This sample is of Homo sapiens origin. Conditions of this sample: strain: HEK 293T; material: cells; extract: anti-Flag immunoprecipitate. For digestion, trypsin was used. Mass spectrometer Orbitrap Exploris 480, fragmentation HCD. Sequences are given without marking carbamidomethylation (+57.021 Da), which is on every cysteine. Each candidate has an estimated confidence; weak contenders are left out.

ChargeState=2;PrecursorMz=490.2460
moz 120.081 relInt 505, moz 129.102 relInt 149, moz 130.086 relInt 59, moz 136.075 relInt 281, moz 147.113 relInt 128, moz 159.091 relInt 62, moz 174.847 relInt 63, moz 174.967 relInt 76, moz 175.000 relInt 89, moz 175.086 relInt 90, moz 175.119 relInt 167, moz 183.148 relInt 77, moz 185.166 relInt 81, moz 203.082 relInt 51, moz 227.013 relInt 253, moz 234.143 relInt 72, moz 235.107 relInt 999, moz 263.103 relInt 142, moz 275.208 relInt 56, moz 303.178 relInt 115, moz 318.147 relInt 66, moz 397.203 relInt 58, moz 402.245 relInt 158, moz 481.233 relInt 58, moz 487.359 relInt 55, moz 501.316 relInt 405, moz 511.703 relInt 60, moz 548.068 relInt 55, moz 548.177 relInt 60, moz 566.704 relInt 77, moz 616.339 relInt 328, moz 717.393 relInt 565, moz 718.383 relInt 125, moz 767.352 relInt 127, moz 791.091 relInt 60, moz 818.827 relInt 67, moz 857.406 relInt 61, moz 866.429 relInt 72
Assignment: DFTDVVQR (0.99)
PTMs: none
Molecular formula: C42H66N12O15
Monoisotopic mass: 978.4771 Da
Matched intensity: 57%
Backbone bonds with an ion: 6 of 7
Species: Homo sapiens
Observed mass: 978.477 Da
Cleavage: one end was not made by the enzyme
Labelled peaks:
m/z 120.081: imm(F)
m/z 175.119: y1
m/z 235.107: a2
m/z 263.103: b2
m/z 303.178: y2
m/z 402.245: y3
m/z 501.316: y4
m/z 616.339: y5
m/z 717.393: y6